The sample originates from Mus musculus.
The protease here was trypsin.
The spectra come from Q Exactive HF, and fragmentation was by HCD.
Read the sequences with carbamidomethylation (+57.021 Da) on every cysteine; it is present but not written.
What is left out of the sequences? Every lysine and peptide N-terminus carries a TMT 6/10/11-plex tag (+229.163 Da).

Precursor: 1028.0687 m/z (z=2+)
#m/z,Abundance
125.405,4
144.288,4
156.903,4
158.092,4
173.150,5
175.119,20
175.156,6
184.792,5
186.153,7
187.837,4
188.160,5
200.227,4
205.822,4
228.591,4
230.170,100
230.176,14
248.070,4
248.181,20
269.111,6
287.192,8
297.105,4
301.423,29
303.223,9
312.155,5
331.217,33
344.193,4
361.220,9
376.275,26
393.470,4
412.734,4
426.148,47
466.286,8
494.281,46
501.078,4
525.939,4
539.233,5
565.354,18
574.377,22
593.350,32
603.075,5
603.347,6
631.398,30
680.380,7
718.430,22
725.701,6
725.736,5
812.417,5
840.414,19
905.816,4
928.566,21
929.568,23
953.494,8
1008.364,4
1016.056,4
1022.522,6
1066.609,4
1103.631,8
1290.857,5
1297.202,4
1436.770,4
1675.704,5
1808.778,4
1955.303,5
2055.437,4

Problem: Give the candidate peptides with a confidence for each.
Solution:
1. TYVSCLSSPLSGPTK, firm

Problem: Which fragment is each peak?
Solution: whole tag 230.170 | b2 494.281 | b1 331.217 | b3 593.350 | y4 631.398 | y1 376.275 | y7 M+1 929.568 | y5 718.430 | y3 574.377 | y7 928.566 | b5 840.414 | a3 565.354 | a1 303.223 | a2 466.286 | b6 953.494 | b4 680.380 | b7-H2O 1022.522 | a5 812.417 | int. SC 248.070

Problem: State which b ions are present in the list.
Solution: b1, b2, b3, b4, b5 and b6.

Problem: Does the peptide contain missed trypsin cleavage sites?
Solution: It has none.

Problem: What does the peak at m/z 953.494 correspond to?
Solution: It is b6 at m/z 953.494: the first 6 residues (TYVSCL), charge 1+.